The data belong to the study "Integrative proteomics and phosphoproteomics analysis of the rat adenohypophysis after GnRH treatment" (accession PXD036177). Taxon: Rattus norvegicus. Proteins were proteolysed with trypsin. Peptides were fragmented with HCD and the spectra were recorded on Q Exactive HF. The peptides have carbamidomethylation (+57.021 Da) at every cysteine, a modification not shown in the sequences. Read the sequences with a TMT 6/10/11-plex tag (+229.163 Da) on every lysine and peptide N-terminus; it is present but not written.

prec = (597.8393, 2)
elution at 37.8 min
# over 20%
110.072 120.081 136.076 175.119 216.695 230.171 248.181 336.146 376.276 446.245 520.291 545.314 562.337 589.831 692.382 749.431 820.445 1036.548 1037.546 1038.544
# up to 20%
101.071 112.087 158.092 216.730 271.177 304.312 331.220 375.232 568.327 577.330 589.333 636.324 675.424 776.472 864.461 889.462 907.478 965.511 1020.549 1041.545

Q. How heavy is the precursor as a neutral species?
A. Mass (neutral) 1193.664 Da, computed as (m/z − 1.00728) × 2.

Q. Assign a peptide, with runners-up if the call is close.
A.
  TDVFQSLR: 0.99

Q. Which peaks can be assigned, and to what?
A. 101.071 imm(Q); 112.087 imm(R-NH3); 120.081 imm(F); 158.092 y1-NH3; 175.119 y1; 230.171 cleaved tag; 271.177 y2-NH3; 331.220 b1; 375.232 y3; 446.245 b2; 545.314 b3; 589.333 precursor-NH3^2+; 589.831 precursor-NH3^2+ M+1; 692.382 b4; 749.431 y6; 820.445 b5; 864.461 y7; 889.462 b6-H2O; 907.478 b6; 1020.549 b7

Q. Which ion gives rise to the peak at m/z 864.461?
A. The annotation at m/z 864.461 is y7, which stands for the last 7 residues (DVFQSLR), charge 1+.

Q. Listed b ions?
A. b1, b2, b3, b4, b5, b6 and b7.

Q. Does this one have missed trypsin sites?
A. No missed sites.

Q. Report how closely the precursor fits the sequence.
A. Taking 597.8376 as the calculated m/z, the error equals +2.8 ppm.